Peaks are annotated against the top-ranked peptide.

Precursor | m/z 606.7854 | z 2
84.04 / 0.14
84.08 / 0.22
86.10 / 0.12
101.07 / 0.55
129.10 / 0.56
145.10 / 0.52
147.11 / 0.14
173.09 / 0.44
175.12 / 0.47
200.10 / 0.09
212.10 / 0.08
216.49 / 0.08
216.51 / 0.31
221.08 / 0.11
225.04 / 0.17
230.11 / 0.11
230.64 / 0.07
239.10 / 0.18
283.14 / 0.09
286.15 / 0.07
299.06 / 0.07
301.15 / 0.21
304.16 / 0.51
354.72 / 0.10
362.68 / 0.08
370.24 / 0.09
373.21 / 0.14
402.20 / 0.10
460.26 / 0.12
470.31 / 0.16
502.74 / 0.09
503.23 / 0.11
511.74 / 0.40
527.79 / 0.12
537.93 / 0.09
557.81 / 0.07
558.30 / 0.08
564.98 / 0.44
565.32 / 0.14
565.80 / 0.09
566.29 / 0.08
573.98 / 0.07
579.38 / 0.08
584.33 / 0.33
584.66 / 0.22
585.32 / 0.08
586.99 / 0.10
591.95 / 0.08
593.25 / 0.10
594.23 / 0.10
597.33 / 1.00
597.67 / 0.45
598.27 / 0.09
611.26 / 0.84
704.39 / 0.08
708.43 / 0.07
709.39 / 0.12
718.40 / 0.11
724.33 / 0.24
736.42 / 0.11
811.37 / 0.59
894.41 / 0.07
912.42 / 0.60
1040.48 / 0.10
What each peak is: 175.12 (y1); 304.16 (y2); 460.26 (y3); 611.26 (y4); 724.33 (y5); 362.68 (y5²⁺); 811.37 (y6); 912.42 (y7); 1040.48 (y8); 173.09 (b2); 301.15 (b3); 402.20 (b4); 286.15 (y2-H2O); 593.25 (y4-H2O); 594.23 (y4-NH3); 894.41 (y7-H2O); 511.74 (y8-H2O²⁺); 283.14 (b3-H2O); 145.10 (a2); 598.27 (p-NH3²⁺); 200.10 (internal AQ); 212.10 (internal QT-H2O); 230.11 (internal QT); 84.04 (imm E-H2O); 86.10 (imm L/I); 101.07 (imm Q)
Suggested sequence: TAQTSIC[Trioxidation]RER (prob. 0.90)
Modifications: trioxidation on C7
Molecular formula: C45H81N17O20S
Monoisotopic mass: 1211.5564 Da
Precursor mass error: -0.2 ppm
Share of listed intensity explained: 51%
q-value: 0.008
From protein: HECT domain E3 ubiquitin protein ligase 4 (Hectd4, E9Q2E4)
Residues: 2053-2062
Taxon: Mus musculus

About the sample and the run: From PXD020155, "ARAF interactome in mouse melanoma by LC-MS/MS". Sample source (organism): Mus musculus. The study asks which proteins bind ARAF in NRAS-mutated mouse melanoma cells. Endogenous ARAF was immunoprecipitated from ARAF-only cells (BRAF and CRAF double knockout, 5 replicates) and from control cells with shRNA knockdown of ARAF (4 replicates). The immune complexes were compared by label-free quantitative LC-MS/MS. Sample conditions: strain: NRAS-mutated mouse melanoma cells; material: cultured melanoma cells; medium: HAM F-12 with 10% fetal bovine serum; extract: anti-ARAF immunoprecipitation, on-bead tryptic digest. Digestion enzyme: trypsin. Acquired on Q Exactive HF-X with HCD.